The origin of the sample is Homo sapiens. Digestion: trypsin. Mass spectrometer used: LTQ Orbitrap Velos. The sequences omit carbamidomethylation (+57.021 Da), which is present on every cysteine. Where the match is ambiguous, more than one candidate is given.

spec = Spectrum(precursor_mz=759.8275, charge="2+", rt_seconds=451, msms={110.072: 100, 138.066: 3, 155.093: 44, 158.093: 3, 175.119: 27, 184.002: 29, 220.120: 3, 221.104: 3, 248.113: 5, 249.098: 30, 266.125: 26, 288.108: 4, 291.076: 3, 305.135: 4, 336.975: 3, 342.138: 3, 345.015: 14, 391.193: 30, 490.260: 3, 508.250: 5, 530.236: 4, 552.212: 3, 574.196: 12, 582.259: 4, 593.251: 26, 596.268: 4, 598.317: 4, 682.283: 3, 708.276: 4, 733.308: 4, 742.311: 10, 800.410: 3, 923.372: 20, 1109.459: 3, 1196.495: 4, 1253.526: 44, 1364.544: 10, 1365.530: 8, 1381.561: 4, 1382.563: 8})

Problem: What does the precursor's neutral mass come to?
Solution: First m/z − 1.00728, then × 2: 1517.640 Da.

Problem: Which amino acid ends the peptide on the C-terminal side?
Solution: R, arginine.

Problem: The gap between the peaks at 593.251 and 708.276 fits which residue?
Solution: The interval measures 115.025 and matches aspartate (D), residue mass 115.027.

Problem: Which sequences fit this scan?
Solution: HQGSSVSQDSDSER - 0.99

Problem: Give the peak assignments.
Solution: 110.072 (imm. H), 158.093 (y1-NH3), 175.119 (y1), 248.113 (b2-H2O), 249.098 (b2-NH3), 266.125 (b2), 305.135 (b3-H2O), 391.193 (y3), 593.251 (y5), 596.268 (b6), 682.283 (y13-H2O^2), 708.276 (y6), 923.372 (y8), 1109.459 (y10), 1196.495 (y11), 1253.526 (y12), 1364.544 (y13-NH3), 1381.561 (y13)

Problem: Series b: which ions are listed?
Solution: b2 and b6.

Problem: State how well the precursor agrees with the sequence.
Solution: Since the calculated m/z is 759.8244, the error works out to +4.1 ppm.

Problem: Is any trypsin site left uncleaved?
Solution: Count: 0.

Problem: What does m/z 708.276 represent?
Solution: That's y6 at m/z 708.276, in other words the last 6 residues (DSDSER), charge 1+.